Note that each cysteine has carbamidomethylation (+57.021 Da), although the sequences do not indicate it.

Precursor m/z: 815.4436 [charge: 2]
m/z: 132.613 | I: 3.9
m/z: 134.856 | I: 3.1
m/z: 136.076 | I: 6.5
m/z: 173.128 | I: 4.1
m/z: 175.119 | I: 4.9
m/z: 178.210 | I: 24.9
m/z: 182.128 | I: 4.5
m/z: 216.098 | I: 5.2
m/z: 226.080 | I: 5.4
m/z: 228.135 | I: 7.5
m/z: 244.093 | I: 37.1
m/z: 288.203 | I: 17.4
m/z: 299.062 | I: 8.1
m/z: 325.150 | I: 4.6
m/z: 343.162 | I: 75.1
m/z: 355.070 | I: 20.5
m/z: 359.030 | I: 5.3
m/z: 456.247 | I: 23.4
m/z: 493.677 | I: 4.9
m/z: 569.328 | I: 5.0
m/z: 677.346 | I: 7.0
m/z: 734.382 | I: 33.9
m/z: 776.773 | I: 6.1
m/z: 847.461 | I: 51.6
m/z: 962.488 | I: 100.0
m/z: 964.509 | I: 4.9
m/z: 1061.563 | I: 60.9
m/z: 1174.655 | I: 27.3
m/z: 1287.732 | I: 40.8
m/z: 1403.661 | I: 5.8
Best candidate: NEVLLVN(+0.98)IGSLSTGGR (confident, 99%)
Elemental formula: C69H120N20O25 | Calculated mass: 1628.8733 Da | Backbone bonds with an ion: 9 of 15 | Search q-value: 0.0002
Ion assignments: 175.119 [y1], 216.098 [a2], 226.080 [b2-H2O], 244.093 [b2], 325.150 [b3-H2O], 343.162 [b3], 456.247 [b4], 569.328 [b5], 677.346 [y7], 734.382 [y8], 847.461 [y9], 962.488 [y10], 1061.563 [y11], 1174.655 [y12], 1287.732 [y13]

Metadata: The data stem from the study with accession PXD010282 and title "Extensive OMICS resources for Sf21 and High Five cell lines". Organisms in this study: Spodoptera frugiperda and Trichoplusia ni. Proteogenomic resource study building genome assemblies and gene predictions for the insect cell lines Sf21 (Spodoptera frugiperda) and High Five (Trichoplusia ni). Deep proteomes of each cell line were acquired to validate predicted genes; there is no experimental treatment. Sample conditions: strain: High Five; material: cells; extract: tryptic peptides, high pH reversed-phase prefractionated; method: MaxQuant Andromeda peak list, HCD FTMS. The digest was prepared with trypsin. Processing: isotope clusters collapsed and converted to charge 1; other peaks left as measured.